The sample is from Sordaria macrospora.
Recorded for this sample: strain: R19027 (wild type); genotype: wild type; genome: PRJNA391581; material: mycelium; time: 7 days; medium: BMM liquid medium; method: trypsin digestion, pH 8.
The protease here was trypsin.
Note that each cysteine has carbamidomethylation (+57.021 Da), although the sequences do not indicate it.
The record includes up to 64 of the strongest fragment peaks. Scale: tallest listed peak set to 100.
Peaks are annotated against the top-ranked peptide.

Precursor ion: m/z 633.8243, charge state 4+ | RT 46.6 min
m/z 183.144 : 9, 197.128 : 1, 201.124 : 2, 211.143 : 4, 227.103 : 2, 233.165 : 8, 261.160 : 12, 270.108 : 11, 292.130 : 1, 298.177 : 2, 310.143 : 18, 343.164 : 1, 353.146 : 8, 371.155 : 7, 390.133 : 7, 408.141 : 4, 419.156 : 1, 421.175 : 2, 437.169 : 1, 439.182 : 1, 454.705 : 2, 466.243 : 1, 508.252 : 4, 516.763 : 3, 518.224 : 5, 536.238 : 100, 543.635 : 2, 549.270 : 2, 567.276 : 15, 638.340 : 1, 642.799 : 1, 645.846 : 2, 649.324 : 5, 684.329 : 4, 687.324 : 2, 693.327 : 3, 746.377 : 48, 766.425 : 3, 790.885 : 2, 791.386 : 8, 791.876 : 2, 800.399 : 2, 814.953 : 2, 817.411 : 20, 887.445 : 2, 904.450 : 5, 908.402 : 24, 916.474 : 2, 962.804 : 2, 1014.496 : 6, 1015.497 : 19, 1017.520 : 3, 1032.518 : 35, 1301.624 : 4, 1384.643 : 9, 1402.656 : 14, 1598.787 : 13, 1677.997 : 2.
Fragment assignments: internal SL at 201.124; internal PI at 211.143; internal PE at 227.103; internal PGD at 270.108; y2-H2O+ at 292.130; y2+ at 310.143; internal PGDT at 371.155; internal PEM(diox) at 390.133; y3-H2O+ at 421.175; y3+ at 439.182; internal HSLQ at 466.243; b9-NH3++ at 508.252; b9++ at 516.763; y4-H2O+ at 518.224; y4+ at 536.238; b5-H2O+ at 549.270; b12-NH3++ at 642.799; y5+ at 649.324; b6-NH3+ at 687.324; b13-NH3++ at 693.327; y6+ at 746.377; b7+ at 791.386; y7-NH3+ at 800.399; y7+ at 817.411; b8-NH3+ at 887.445; b8+ at 904.450; y8+ at 916.474; b9-H2O+ at 1014.496; b9-NH3+ at 1015.497; y9+ at 1017.520; b9+ at 1032.518; b12+ at 1301.624; b13-H2O+ at 1384.643; b13+ at 1402.656; b15-H2O+ at 1598.787
Assignment: QSTHLHSLQPGDTLTVAPIPEM(diox)K (0.90)
Calculated monoisotopic mass: 2531.2690 Da; Intensity explained: 77%; Backbone bonds with an ion: 13 of 22; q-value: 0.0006; Protein match: NADH-cytochrome b5 reductase (SMACR_03076, A0A8S8ZR34); Residues: 158-180; Precursor neutral mass: 2531.268 Da; Order not fixed by the main ion series: Q1-S7, P10-D12, M22-K23